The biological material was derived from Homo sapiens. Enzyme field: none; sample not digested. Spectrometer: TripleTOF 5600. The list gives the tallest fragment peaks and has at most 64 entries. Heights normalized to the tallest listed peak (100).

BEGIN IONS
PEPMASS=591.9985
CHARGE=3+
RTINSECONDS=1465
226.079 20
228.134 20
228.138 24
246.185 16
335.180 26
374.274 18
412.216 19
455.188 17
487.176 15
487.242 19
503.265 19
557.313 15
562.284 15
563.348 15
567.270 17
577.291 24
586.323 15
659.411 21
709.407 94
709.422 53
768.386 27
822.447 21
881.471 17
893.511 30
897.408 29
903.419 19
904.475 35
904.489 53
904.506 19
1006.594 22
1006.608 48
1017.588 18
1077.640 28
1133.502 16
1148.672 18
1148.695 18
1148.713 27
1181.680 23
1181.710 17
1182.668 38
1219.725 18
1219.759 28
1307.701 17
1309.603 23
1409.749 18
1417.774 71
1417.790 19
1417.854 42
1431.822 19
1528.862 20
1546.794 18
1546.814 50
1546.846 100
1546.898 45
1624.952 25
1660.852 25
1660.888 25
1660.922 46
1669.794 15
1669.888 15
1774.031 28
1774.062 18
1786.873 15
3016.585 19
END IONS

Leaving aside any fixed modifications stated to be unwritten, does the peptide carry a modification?
No reportable modification.

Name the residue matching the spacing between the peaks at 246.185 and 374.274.
gap=128.089; residue=lysine (K); residue mass=128.095

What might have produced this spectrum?
  INEPTAAAIAYGLDKKV (99%)

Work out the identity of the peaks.
* 1546.846 = y15
* 709.407 = y14++
* 893.511 = y8
* 1077.640 = y10
* 768.386 = b8
* 1660.888 = y16
* 1006.594 = y9
* 659.411 = y6
* 1528.862 = y15-H2O
* 228.134 = b2
* 412.216 = PTAAA internal
* 1417.790 = y14
* 1219.725 = y12
* 1148.672 = y11
* 374.274 = y3
* 881.471 = b9
* 246.185 = y2
* 586.323 = precursor-NH3+++

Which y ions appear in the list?
y2, y3, y6, y8, y9, y10, y11, y12, y14, y15 and y16.

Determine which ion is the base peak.
The identity of the m/z 1546.846 peak is y15: the last 15 residues (EPTAAAIAYGLDKKV), charge 1+.